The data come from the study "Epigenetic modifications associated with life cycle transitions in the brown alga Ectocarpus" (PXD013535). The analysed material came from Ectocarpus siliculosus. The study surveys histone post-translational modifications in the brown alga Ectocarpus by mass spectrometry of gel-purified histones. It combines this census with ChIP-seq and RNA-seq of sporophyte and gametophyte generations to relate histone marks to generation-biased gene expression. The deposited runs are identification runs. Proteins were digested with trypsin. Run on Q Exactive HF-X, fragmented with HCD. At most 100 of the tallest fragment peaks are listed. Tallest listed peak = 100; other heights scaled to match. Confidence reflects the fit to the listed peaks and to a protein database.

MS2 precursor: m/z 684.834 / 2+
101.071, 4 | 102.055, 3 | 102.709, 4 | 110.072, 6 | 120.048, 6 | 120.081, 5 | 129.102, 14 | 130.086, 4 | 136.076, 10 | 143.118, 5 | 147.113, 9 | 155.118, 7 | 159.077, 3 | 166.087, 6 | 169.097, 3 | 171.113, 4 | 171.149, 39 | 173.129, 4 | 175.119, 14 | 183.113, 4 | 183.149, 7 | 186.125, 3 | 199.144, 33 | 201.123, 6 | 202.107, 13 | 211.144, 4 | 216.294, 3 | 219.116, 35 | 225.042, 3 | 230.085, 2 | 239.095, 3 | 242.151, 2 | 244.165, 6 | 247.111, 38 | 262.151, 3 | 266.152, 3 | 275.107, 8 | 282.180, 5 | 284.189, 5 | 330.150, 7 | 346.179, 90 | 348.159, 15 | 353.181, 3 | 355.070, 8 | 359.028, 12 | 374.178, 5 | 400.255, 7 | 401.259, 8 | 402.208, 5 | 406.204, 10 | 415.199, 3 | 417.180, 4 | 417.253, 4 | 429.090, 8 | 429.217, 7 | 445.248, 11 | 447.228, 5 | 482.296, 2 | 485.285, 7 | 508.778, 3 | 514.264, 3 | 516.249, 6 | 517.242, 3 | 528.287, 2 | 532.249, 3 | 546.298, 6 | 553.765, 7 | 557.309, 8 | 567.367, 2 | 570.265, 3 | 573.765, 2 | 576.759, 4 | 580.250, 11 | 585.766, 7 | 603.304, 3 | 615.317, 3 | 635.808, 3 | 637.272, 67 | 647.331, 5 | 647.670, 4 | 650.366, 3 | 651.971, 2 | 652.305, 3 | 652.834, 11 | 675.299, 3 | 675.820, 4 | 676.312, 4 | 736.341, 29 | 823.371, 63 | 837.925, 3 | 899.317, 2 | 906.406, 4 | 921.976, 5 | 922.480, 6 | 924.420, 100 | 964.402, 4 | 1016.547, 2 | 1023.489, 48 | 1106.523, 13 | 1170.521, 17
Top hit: VVM[Oxidation]VTSVGC[Propionamide]GSSR
Probability: 0.90
Modified residues: oxidation on M3 and propionamide on C9; Matched intensity: 69%; Bond coverage: 10 of 12; Source protein: Epimerase/dehydrogenase (Esi_0125_0030, D7FJ06); Protein positions: 153-165; Species: Ectocarpus siliculosus; Residues whose order the peaks leave open: G10-S11
Ions assigned: 171.15 -> a2+, 173.13 -> internal VT-CO, 175.12 -> y1+, 183.11 -> internal VT-H2O, 199.14 -> b2+, 201.12 -> internal VT, 219.12 -> internal VM[Oxidation]-CO, 247.11 -> internal VM[Oxidation], 262.15 -> y2+, 282.18 -> b3-CH4SO+, 330.15 -> internal M[Oxidation]VT-H2O, 346.18 -> b3+, 348.16 -> internal M[Oxidation]VT, 406.20 -> y4+, 417.25 -> a4+, 445.25 -> b4+, 447.23 -> internal VM[Oxidation]VT, 482.30 -> b5-CH4SO+, 528.29 -> b5-H2O+, 546.30 -> b5+, 553.77 -> y11-CH4SO++, 576.76 -> y11-H2O++, 580.25 -> y5+, 585.77 -> y11++, 615.32 -> b6-H2O+, 637.27 -> y6+, 652.83 -> p-CH4SO++, 736.34 -> y7+, 823.37 -> y8+, 906.41 -> y9-H2O+, 924.42 -> y9+, 1023.49 -> y10+, 1106.52 -> y11-CH4SO+, 1170.52 -> y11+